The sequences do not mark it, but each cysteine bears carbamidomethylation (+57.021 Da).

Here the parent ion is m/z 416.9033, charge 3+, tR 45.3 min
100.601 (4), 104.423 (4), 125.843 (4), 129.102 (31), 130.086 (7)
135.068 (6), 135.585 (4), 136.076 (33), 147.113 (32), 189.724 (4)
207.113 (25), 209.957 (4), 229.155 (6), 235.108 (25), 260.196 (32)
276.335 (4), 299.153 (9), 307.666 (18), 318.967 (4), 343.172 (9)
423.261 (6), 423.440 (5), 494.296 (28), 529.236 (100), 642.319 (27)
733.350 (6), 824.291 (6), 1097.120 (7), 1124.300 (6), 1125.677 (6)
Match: GERADLIAYLK
Chance of being right: 99%
Modified residues: none; Matched intensity: 77%; Species: Mus musculus; Order not shown by the fragments: G1-R3, A4-D5
Identified fragments: 147.113: y1 | 260.196: y2 | 423.261: y3 | 494.296: y4 | 343.172: b3 | 529.236: b5 | 642.319: b6 | 129.102: y1-H2O | 130.086: y1-NH3 | 207.113: int(AY-CO) | 235.108: int(AY) | 136.076: immonium Y

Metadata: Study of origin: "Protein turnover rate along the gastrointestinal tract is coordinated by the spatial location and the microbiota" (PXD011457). Sample organism: Mus musculus. Conditions of this sample: treatment: germ-free. Proteins were digested with trypsin. Ion dissociation was performed by HCD.